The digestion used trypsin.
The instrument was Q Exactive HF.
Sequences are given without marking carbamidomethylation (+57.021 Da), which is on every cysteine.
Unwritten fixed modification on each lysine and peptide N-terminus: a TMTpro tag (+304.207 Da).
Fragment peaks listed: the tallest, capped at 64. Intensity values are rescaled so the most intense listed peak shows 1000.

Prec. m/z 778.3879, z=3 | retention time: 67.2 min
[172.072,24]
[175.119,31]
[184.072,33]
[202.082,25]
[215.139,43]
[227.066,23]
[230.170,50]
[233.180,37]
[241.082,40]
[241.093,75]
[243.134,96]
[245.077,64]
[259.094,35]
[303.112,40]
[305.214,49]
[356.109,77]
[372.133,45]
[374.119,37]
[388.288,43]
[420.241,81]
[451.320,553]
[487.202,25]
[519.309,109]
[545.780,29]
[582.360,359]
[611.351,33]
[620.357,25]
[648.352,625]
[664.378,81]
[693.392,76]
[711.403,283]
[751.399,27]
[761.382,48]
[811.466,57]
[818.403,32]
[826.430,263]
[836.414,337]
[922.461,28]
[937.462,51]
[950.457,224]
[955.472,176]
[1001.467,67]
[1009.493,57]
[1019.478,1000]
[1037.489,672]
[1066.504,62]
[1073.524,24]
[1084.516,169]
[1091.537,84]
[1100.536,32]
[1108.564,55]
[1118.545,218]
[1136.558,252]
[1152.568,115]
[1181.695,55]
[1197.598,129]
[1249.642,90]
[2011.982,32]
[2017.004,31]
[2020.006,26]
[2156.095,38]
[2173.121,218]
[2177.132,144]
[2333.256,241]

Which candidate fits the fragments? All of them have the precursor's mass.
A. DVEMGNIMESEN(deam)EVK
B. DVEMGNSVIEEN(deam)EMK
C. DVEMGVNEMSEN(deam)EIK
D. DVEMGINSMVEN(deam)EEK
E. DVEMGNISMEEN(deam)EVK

B, that is, DVEMGNSVIEEN(deam)EMK.

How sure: near certain
Marked peaks:
m/z 172.072: int. GN
m/z 184.072: int. NS-H2O
m/z 202.082: int. NS
m/z 215.139: int. IE-CO
m/z 227.066: int. EN(deam)-H2O
m/z 241.082: int. EE-H2O
m/z 243.134: int. IE
m/z 245.077: int. EN(deam)
m/z 259.094: int. EE
m/z 303.112: int. MGN
m/z 305.214: tag ion
m/z 356.109: int. EEN(deam)-H2O
m/z 374.119: int. EEN(deam)
m/z 420.241: b1
m/z 451.320: y1
m/z 487.202: int. IEEN(deam)
m/z 519.309: b2
m/z 582.360: y2
m/z 620.357: a3
m/z 648.352: b3
m/z 693.392: y3-H2O
m/z 711.403: y3
m/z 761.382: b4-H2O
m/z 818.403: b5-H2O
m/z 826.430: y4
m/z 836.414: b5
m/z 922.461: a6
m/z 937.462: y5-H2O
m/z 950.457: b6
m/z 955.472: y5
m/z 1009.493: a7
m/z 1019.478: b7-H2O
m/z 1037.489: b7
m/z 1066.504: y6-H2O
m/z 1084.516: y6
m/z 1108.564: a8
m/z 1118.545: b8-H2O
m/z 1136.558: b8
m/z 1197.598: y7
m/z 1249.642: b9